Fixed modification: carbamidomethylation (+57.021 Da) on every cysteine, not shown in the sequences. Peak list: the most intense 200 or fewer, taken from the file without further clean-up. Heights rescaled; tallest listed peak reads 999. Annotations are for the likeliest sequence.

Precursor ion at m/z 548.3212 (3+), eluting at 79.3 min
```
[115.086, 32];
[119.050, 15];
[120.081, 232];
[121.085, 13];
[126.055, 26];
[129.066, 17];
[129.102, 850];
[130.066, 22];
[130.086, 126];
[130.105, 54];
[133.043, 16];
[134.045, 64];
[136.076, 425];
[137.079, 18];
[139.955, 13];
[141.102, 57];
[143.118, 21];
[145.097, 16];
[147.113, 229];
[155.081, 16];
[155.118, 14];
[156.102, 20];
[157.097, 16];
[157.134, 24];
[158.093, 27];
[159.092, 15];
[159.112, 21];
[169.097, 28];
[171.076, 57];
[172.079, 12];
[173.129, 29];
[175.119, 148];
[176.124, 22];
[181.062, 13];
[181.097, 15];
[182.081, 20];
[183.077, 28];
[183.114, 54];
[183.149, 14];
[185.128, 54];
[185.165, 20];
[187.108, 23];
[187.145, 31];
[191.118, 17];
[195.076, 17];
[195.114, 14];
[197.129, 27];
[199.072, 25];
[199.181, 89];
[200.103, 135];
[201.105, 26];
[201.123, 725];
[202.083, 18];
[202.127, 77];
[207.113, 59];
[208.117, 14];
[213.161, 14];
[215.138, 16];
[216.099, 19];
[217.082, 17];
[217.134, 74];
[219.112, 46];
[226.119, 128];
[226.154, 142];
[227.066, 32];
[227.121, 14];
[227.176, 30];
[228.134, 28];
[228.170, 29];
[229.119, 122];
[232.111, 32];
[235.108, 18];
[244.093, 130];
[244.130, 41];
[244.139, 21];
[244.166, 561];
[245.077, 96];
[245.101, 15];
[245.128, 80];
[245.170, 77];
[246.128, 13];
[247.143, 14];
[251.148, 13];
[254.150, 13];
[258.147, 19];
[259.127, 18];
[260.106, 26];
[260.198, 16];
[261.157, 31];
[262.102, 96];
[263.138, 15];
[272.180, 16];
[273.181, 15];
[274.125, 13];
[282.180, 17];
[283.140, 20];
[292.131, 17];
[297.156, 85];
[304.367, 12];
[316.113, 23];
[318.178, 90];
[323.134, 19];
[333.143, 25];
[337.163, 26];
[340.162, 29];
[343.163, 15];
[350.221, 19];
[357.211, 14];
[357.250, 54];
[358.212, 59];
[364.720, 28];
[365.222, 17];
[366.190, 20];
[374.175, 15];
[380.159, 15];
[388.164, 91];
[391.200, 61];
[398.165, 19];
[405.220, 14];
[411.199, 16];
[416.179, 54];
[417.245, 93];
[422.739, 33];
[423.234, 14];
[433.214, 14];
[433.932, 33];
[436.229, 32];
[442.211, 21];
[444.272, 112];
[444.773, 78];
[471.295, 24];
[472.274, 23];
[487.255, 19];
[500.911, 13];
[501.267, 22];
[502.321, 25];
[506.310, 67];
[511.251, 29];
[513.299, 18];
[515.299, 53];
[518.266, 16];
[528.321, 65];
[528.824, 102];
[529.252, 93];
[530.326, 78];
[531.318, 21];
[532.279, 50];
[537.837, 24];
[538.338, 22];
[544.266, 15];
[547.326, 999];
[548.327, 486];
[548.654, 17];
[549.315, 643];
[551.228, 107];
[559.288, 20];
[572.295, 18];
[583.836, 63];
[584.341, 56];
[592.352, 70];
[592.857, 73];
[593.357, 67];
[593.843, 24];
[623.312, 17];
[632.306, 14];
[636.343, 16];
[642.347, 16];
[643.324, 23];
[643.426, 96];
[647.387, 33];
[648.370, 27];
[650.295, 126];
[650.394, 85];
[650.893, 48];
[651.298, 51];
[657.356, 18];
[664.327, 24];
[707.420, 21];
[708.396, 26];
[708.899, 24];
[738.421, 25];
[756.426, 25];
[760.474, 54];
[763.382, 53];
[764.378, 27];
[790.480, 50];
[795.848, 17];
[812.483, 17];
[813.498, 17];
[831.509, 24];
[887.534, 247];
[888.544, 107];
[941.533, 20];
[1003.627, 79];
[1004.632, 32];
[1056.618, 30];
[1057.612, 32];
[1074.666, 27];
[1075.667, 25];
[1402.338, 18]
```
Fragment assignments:
147.113	y1
261.157	y2
318.178	y3
417.245	y4
530.326	y5
790.480	y7
887.534	y8
444.272	y8++
708.396	y13++
515.299	y14+++
228.170	b2
756.426	b7
129.102	y1-H2O
130.086	y1-NH3
244.130	y2-NH3
513.299	y5-NH3
738.421	b7-H2O
120.081	imm F
121.085	imm F iso1
130.105	y1-H2O iso1
444.773	y8++ iso1
708.899	y13++ iso1
888.544	y8 iso1
Candidate: VKGDDKIPFLLVGNK
Match confidence: firm
Mods: none | Error: -2.2 ppm | Matched intensity: 21% | Source protein: small monomeric GTPase (NEMVEDRAFT_v1g181274, A7RRV2) | Protein positions: 111-125 | Observed mass: 1641.942 Da
Probably mixed in: DINPQAPTHVLVIPK [z=3] - b2 229.119, y2 244.166, b3 343.163, y3 357.250, y9 1003.627, y10 1074.666

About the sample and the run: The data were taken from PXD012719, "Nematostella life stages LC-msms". Taxonomy: Nematostella vectensis. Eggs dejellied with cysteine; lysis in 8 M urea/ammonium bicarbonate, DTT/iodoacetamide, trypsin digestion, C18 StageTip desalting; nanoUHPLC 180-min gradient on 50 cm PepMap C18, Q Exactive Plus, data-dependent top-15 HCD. Digestion protease: trypsin. Fragmentation was done with HCD.